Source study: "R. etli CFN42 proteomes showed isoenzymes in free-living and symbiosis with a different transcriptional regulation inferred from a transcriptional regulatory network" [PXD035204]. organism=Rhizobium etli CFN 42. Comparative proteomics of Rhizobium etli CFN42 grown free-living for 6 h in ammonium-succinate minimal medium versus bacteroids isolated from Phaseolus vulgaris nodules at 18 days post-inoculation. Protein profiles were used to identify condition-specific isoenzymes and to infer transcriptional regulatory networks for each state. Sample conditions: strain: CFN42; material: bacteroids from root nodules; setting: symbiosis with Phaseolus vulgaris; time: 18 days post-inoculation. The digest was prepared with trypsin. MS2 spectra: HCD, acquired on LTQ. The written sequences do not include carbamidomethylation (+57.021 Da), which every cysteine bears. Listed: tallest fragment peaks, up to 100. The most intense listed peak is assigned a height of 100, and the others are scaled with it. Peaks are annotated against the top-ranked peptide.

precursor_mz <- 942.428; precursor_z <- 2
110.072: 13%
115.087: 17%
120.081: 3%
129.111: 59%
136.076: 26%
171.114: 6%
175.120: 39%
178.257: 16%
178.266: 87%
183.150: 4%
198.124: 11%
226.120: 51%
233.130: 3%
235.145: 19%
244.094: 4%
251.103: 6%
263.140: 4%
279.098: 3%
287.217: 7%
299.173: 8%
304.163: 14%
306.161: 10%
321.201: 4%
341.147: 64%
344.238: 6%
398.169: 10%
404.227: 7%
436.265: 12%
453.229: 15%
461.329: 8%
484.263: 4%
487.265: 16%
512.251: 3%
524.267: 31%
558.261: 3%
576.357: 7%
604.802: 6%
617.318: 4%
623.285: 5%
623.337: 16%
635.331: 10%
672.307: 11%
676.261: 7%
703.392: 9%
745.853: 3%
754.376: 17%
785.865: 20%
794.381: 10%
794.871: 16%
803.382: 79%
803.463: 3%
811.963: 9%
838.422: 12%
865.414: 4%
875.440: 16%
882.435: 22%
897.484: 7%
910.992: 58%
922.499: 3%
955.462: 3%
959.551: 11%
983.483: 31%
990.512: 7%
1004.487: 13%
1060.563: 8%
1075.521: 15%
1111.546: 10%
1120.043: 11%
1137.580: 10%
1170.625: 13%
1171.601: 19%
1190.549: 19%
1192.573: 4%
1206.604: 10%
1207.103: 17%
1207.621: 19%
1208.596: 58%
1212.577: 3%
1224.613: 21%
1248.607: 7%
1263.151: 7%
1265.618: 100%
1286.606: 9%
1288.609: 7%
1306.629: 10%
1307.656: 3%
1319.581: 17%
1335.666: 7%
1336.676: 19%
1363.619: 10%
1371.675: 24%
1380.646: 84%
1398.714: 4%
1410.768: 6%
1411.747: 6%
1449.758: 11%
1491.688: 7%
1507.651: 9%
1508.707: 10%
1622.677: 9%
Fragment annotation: y11 at 1265.62; y12 at 1380.65; y14++ at 803.38; int DPQ at 341.15; y10 at 1208.60; y1 at 175.12; y4 at 524.27; y8 at 983.48; imm Y at 136.08; y7 at 882.44; y6 at 754.38; y5 at 623.34; y14-NH3++ at 794.87; y3 at 453.23; int PQDG at 398.17; y9 at 1111.55; y14-H2O++ at 794.38; y13 at 1508.71; y2 at 306.16; y12-NH3 at 1363.62; b6 at 676.26; y13-NH3 at 1491.69; y10++ at 604.80; a2 at 251.10; int PQDGPQ at 623.29; y7-NH3 at 865.41; y13-H2O++ at 745.85; b2 at 279.10; imm F at 120.08
Leading candidate: YDPQDGPQTQMVAFMR (high)
Chemical formula: C81H122N22O26S2
Theoretical neutral mass: 1882.8342 Da
Intensity explained: 43%
Bonds covered: 14 of 15
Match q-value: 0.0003
Source protein: Plasmid partitioning protein RepAb (repAb, Q2K288)
Precursor neutral mass: 1882.841 Da
Residues whose order the peaks leave open: Y1-D2